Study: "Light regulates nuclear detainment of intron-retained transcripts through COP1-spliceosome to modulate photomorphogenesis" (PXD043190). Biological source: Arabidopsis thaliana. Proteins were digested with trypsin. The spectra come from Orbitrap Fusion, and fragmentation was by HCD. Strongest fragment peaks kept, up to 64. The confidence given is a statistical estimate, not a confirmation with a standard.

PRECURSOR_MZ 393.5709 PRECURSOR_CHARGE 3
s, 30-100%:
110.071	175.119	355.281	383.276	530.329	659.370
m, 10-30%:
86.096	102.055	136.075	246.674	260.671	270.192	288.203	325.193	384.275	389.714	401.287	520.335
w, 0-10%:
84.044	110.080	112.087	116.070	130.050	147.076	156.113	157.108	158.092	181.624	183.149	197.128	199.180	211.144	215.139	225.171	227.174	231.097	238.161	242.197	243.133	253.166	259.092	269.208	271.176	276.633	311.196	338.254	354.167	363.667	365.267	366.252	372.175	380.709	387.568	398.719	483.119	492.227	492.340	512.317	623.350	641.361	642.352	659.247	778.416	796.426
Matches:
1) RLLHEELLR (prob. 99%)
Modifications: none | Precursor error: -1.9 ppm | Backbone bonds with an ion: 7 of 8 | Order taken from the database: R1-L2
Ion assignments: 84.04 = imm. E-H2O, 86.10 = imm. L/I, 102.06 = imm. E, 110.07 = imm. H, 112.09 = imm. R-NH3, 157.11 = y1-H2O, 158.09 = y1-NH3, 175.12 = y1, 199.18 = internal LL-CO, 215.14 = internal EL-CO, 227.17 = internal LL, 231.10 = internal EE-CO, 242.20 = a2, 243.13 = internal EL, 253.17 = b2-NH3, 259.09 = internal EE, 260.67 = b4^2, 270.19 = b2, 271.18 = y2-NH3, 288.20 = y2, 325.19 = b5^2, 354.17 = internal EEL-H2O, 355.28 = a3, 365.27 = b3-H2O, 366.25 = b3-NH3, 372.18 = internal EEL, 380.71 = b6-H2O^2, 383.28 = b3, 387.57 = precursor-H2O^3, 389.71 = b6^2, 398.72 = y6^2, 401.29 = y3, 492.34 = a4, 512.32 = y4-H2O, 520.34 = b4, 530.33 = y4, 641.36 = y5-H2O, 659.37 = y5, 778.42 = b6, 796.43 = y6